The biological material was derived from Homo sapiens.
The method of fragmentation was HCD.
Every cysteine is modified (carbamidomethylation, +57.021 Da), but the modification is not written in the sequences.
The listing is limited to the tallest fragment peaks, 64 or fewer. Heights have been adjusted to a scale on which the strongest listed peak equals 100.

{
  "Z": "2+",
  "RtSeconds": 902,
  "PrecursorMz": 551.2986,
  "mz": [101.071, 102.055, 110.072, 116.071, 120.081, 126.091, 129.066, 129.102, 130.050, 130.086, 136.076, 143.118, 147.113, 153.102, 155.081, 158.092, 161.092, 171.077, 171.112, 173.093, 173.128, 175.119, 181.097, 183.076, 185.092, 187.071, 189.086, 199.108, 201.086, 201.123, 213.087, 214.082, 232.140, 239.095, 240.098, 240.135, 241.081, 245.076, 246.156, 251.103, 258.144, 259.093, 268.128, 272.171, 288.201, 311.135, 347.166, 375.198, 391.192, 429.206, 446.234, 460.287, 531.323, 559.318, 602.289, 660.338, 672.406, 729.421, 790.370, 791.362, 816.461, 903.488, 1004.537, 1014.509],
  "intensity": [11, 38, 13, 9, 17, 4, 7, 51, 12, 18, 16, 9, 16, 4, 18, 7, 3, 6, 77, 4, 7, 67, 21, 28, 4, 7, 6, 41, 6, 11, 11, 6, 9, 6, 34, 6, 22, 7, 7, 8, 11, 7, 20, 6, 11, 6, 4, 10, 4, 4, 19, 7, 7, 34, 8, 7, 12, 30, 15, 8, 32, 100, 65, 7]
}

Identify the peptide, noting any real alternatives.
PTSSGLLAAER
Chance of being right: 99%

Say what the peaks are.
y1 +R	175.119
y3 +AE	375.198
y4 +A	446.234
y5 +L	559.318
y6 +L	672.406
y7 +G	729.421
y8 +S	816.461
y9 +S	903.488
y10 +T	1004.537
b2 +PT	199.108
y1-NH3	158.092
y4-NH3	429.206
b2-H2O	181.097
b3-H2O	268.128
a2	171.112
a3	258.144
internal TS-CO	161.092
internal TS-H2O	171.077
internal AE-CO	173.093
internal AE-H2O	183.076
internal TS	189.086
internal AE	201.086
E immonium	102.055

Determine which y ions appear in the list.
y1, y3, y4, y5, y6, y7, y8, y9 and y10.

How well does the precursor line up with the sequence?
The m/z should be 551.2986 in theory, so the error is +0.1 ppm.

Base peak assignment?
m/z 903.488 is labelled y9, which refers to the last 9 residues (SSGLLAAER), charge 1+.